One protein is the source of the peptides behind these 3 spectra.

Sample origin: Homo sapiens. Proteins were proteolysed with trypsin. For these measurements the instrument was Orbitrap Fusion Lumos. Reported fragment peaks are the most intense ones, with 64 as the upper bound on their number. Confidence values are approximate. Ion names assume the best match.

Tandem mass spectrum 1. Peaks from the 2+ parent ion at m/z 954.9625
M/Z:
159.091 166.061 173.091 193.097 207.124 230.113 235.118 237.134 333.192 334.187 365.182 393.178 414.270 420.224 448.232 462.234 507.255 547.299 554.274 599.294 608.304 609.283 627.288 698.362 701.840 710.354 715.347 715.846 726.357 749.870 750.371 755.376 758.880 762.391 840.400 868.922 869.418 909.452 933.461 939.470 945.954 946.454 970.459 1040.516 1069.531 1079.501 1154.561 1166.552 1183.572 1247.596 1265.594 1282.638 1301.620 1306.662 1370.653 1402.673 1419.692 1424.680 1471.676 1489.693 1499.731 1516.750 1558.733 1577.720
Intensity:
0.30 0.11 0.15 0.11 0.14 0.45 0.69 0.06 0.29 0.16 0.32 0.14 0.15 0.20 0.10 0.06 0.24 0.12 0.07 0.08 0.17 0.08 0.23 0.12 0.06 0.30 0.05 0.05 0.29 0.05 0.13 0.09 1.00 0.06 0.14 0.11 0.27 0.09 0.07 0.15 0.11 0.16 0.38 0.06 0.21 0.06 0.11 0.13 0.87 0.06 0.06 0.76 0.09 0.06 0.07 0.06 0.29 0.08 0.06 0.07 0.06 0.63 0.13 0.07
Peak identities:
159.091	immonium W
173.091	b2
207.124	int(PH-CO)
230.113	b3
235.118	int(PH)
237.134	int(HV)
333.192	y2
334.187	int(PHV)
365.182	a4
393.178	b4
420.224	y3
448.232	int(PHVN)
462.234	int(VTNF)
507.255	y4
547.299	int(PHVNV)
599.294	a6
608.304	y5
609.283	b6-H2O
627.288	b6
698.362	a7
701.840	b13++
710.354	y12++
726.357	b7
749.870	y13-H2O++
750.371	y13-NH3++
755.376	y6
758.880	y13++
840.400	b8
868.922	y15++
869.418	y7
939.470	b9
945.954	precursor-H2O++
946.454	precursor-NH3++
970.459	y8
1040.516	b10
1069.531	y9
1154.561	b11
1166.552	y10-NH3
1183.572	y10
1282.638	y11
1301.620	b12
1402.673	b13
1419.692	y12
1489.693	b14
1499.731	y13-NH3
1516.750	y13
1558.733	b15-H2O
Best hit: TAGYPHVNVTNFTSSWK
Chance of being right: 99%

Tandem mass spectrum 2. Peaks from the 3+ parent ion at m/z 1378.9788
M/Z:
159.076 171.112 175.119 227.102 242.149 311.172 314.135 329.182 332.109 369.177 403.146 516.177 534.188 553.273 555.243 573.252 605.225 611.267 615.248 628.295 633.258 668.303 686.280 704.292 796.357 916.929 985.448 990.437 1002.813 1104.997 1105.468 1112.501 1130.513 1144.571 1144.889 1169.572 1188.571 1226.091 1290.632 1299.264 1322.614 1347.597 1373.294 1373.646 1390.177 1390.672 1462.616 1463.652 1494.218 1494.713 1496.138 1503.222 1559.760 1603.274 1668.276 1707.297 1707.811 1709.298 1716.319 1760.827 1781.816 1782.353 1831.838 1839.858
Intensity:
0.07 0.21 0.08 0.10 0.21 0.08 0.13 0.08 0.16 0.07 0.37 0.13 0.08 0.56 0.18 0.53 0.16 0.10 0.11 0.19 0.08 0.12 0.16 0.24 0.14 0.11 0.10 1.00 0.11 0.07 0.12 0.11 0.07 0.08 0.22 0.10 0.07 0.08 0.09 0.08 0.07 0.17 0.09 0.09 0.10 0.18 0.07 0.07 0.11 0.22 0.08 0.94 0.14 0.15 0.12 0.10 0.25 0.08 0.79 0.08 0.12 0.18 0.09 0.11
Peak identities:
159.076	int(AS)
171.112	b2
175.119	y1
227.102	int(PE)
242.149	b3
311.172	b4-H2O
314.135	int(PES)
329.182	b4
332.109	int(SED)
403.146	int(ASED)
553.273	y4
555.243	b6-H2O
573.252	b6
668.303	y5
686.280	b7-H2O
704.292	b7
796.357	y6
990.437	y8
1105.468	y9
1112.501	b11-H2O
1130.513	b11
1169.572	y20++
1226.091	y21++
1347.597	y11
1373.294	precursor-NH3+++
1390.177	y24++
1390.672	y24++ isotope
1462.616	y12
1494.218	y26-H2O++
1494.713	y26-NH3++
1503.222	y26++
1559.760	y27++
1603.274	y28++
1707.297	y30-H2O++
1707.811	y30-NH3++
1716.319	y30++
1760.827	y15
1831.838	y16
Best hit: AVASEDMPESLPEAEQLLQQHAGIKDEIDGHQDSYQR
Chance of being right: 99%

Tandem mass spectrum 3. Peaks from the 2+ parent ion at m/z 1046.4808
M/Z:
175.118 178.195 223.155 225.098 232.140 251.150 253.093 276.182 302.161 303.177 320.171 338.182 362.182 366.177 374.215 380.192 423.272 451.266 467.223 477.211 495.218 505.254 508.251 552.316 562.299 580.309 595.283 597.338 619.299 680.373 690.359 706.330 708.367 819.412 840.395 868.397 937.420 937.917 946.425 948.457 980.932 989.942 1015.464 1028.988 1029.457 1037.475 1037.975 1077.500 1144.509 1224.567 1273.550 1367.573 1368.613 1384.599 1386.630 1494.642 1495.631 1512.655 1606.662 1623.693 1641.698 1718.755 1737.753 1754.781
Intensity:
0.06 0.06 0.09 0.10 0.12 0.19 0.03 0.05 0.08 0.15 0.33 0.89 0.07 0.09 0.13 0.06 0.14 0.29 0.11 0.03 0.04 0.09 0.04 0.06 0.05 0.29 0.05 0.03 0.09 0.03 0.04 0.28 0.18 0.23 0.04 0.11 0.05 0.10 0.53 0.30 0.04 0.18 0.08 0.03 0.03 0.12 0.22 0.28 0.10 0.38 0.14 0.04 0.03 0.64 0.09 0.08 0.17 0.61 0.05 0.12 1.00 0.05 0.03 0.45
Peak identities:
175.118	y1
223.155	int(HL-CO)
225.098	int(SH)
232.140	y2
251.150	int(HL)
303.177	y3
320.171	b3-H2O
338.182	b3
362.182	int(HLE-H2O)
374.215	y4
380.192	int(HLE)
423.272	a4
451.266	b4
467.223	int(SHLE)
505.254	y5
508.251	int(HLEQ)
552.316	a5
562.299	b5-H2O
580.309	b5
619.299	y6
680.373	a6
690.359	b6-H2O
706.330	y7
708.367	b6
819.412	y8
868.397	b7
937.420	y16-H2O++
937.917	y16-NH3++
946.425	y16++
948.457	y9
980.932	y17-H2O++
989.942	y17++
1015.464	b8
1037.475	precursor-H2O++
1037.975	precursor-NH3++
1077.500	y10
1144.509	b9
1224.567	y11
1273.550	b10
1367.573	y12-NH3
1368.613	b11-H2O
1384.599	y12
1386.630	b11
1494.642	y13-H2O
1495.631	y13-NH3
1512.655	y13
1623.693	y14-H2O
1641.698	y14
1718.755	b14
1737.753	y15-NH3
1754.781	y15
Best hit: ISHLEQC[+57.0215]FEELSNMAAGR
Chance of being right: 99%

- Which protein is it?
  Spectrin beta chain, erythrocytic (SPTB, P11277).